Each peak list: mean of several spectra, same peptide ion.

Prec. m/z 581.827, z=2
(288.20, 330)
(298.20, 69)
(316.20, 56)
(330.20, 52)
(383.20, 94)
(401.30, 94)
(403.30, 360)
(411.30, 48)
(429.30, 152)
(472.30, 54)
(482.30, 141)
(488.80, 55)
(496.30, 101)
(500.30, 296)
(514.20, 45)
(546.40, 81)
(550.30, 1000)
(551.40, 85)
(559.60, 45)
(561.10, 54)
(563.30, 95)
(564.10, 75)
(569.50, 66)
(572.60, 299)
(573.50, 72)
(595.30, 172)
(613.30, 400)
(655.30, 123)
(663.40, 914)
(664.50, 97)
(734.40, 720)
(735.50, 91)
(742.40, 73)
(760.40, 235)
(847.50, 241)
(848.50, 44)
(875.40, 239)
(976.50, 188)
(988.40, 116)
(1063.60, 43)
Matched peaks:
403.30,y3
550.30,y4
663.40,y5
734.40,y6
847.50,y7
976.50,y8
488.80,y8++
1063.60,y9
316.20,b3
429.30,b4
500.30,b5
613.30,b6
760.40,b7
875.40,b8
988.40,b9
298.20,b3-H2O
411.30,b4-H2O
482.30,b5-H2O
595.30,b6-H2O
742.40,b7-H2O
401.30,a4
472.30,a5
288.20,y2 or a3
572.60,parent-H2O++
551.40,y4 isotope
664.50,y5 isotope
735.50,y6 isotope
848.50,y7 isotope
Potential peptides:
1) VSELALFDIR, probability 0.99
Monoisotopic mass: 1161.6394 Da
Explained intensity: 88%
Source protein: Malate dehydrogenase, mitochondrial (MDH1, Q9Y7R8)
Protein's organism: Schizosaccharomyces pombe
Residues the ladder does not order: none

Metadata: The sample is from Schizosaccharomyces pombe. Fragmentation technique: CID. The fragment scans are low resolution (about ±0.5 m/z).